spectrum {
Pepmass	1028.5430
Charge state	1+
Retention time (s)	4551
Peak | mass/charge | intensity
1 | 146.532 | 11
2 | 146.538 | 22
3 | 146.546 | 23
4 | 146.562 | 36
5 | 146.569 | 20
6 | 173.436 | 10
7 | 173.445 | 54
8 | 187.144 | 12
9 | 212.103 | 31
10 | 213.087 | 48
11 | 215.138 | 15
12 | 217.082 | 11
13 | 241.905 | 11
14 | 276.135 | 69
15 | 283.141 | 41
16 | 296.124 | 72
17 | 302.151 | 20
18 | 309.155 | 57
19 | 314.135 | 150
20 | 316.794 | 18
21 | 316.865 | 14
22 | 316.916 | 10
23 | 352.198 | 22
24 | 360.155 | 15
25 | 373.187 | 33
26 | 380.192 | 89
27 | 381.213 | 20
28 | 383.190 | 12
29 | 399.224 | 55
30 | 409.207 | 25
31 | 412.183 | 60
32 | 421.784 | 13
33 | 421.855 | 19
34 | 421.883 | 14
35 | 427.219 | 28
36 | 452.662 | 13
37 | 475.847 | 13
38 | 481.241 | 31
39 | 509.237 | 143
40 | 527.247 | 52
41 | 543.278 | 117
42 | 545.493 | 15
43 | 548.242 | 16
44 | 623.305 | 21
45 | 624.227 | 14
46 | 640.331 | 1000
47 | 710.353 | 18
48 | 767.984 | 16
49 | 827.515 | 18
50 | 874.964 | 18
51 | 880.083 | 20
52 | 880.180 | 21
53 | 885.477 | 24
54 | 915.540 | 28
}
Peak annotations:
y2	276.135
b3	314.135
b6	527.247
b7	640.331
b6-H2O	509.237
internal ES	217.082
Best hit: PESAAALIAW
Probability: 90%
Modified residues: none | Error: +1.8 ppm | Intensity explained: 52% | Backbone bonds with an ion: 4 of 9 | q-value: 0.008 | Source protein: tRNA wybutosine-synthesizing protein 4 (LCMT2, O60294) | Location: 196-205

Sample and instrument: Sample from Homo sapiens. Protease: none. Which instrument? Orbitrap Fusion.